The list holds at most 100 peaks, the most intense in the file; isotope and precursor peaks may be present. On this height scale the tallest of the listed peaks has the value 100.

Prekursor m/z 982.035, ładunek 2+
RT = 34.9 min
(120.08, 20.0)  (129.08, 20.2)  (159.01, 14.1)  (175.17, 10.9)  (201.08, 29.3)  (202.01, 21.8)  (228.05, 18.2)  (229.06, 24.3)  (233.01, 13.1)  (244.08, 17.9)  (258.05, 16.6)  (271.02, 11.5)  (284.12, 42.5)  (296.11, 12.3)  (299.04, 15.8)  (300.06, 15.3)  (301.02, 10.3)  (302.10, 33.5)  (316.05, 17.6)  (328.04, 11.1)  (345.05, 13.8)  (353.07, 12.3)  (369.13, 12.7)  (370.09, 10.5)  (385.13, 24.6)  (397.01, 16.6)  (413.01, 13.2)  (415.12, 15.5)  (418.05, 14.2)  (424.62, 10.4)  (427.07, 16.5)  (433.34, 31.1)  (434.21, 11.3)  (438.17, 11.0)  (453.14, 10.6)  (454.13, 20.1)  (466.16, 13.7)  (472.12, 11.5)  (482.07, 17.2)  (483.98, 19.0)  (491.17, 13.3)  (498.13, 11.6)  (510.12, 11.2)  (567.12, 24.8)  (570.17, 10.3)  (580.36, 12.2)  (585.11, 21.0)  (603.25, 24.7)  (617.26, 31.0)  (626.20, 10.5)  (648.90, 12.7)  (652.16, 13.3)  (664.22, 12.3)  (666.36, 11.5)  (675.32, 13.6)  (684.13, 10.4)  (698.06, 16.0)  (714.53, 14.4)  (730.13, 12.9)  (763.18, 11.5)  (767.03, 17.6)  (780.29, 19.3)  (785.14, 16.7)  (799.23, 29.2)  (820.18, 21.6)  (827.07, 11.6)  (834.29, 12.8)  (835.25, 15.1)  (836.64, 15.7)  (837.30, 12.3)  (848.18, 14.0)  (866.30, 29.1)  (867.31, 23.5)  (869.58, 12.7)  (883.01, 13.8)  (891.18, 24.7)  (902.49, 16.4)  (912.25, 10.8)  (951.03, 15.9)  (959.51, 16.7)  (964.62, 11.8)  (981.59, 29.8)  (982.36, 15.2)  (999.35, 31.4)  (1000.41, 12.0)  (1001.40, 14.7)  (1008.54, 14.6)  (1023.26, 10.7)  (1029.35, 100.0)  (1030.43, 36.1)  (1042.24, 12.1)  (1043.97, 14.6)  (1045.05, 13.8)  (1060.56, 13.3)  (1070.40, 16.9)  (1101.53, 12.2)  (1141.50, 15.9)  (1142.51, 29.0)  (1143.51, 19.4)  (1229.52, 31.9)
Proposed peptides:
- SITMSTISLPAMLSGVNLK: 90%
Mods: none; Chemical formula: C85H151N21O27S2; Matched intensity: 26%; Bond coverage: 7 of 18; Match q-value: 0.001; Protein match: E3 ubiquitin-protein ligase hyd (hyd, P51592); Organism: Drosophila melanogaster; Observed mass: 1962.055 Da; Order not fixed by the main ion series: S1-I2, S5-I7, P10-L13, S14-K19
Fragment annotation: y1-H2O at 129.08, b2 at 201.08, b3-H2O at 284.12, b3 at 302.10, b4-H2O at 415.12, b4 at 433.34, b4 isotope at 434.21, b6-H2O at 603.25, y6 at 617.26, y10 at 1029.35, y10 isotope at 1030.43, y11 at 1142.51, y11 isotope at 1143.51, y12 at 1229.52

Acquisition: Organisms in this study: Drosophila melanogaster and Homo sapiens. The sample: strain: S2. Proteolysis: trypsin. The peptides were measured on Orbitrap Fusion. Fragment masses are of low resolution, good to about 0.5 m/z.